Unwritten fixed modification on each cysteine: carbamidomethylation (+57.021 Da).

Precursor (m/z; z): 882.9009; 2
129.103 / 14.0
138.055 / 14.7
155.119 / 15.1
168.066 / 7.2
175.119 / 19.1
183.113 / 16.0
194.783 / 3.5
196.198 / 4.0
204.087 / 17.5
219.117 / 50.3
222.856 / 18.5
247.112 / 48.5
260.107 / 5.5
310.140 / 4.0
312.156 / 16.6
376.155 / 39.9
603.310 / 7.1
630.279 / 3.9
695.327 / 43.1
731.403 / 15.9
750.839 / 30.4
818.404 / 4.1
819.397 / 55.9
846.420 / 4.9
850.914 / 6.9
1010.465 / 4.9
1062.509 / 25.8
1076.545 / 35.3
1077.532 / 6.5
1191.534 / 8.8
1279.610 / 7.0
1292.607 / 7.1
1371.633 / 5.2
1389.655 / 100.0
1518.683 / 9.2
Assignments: {"175.119": "y1", "603.310": "y5", "731.403": "y6", "846.420": "y7", "1062.509": "y9", "1191.534": "y10", "1292.607": "y11", "1389.655": "y12", "695.327": "y12++", "1518.683": "y13", "247.112": "b2", "376.155": "b3", "1371.633": "y12-H2O", "750.839": "y13-H2O++", "183.113": "b2-CH4SO", "312.156": "b3-CH4SO", "219.117": "a2"}
Suggested sequence: M(+15.99)VEPTESEDKAELDR
ID confidence: 0.99
Elemental formula: C71H117N19O31S | Calculated monoisotopic mass: 1763.7884 Da | Protein's organism: Homo sapiens | Precursor neutral mass: 1763.787 Da | Stretches of unproven order: M1-V2, S7-E8, A11-D14

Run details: Organism of origin: Homo sapiens. Conditions of this sample: material: liver tissue; method: LC-MS/MS, Q Exactive HF. Fragmentation | HCD.